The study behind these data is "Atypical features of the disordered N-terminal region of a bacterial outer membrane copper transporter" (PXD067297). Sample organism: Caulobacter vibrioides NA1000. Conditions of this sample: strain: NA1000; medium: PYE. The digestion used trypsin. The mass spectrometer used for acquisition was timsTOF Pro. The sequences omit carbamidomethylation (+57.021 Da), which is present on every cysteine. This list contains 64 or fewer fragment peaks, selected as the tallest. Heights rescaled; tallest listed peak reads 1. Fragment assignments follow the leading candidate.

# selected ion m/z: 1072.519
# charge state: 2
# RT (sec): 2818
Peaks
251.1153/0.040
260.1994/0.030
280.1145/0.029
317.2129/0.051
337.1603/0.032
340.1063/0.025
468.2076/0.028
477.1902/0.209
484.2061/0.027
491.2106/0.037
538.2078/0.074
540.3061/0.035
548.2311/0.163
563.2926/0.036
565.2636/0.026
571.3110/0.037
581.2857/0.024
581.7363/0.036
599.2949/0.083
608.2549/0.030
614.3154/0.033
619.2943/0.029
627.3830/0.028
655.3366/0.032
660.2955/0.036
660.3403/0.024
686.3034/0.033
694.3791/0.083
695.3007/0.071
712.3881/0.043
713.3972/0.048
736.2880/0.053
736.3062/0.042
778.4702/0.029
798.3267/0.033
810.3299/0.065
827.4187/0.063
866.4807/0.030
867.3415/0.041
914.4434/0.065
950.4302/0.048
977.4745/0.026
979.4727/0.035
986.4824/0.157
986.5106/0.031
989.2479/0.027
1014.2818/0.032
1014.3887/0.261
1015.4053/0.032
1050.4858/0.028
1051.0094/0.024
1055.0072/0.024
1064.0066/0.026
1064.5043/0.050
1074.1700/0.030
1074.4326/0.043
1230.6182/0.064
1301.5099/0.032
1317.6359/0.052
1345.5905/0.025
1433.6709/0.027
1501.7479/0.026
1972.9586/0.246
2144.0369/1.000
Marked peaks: y2 (260.1994); y3 (317.2129); y7 (627.3830); y10 (986.4824); y12 (1230.6182); y13 (1317.6359); b6 (599.2949); b7 (712.3881); b8 (827.4187); b9 (914.4434); y19-H2O++ (977.4745); b5-H2O (468.2076); b6-H2O (581.2857); b7-H2O (694.3791); a6 (571.3110); parent-NH3++ (1064.0066); parent (2144.0369); parent-NH3++ isotope (1064.5043)
Peptide candidates: {"ATPTDIIDSPFDDEPGGVGLK": 0.90}
Mods: none
Chemical formula: C94H146N22O35
Intensity explained: 45%
Protein: TonB dependent receptor (CCNA_02743, A0A0H3C9W4)
Position in protein: 451-471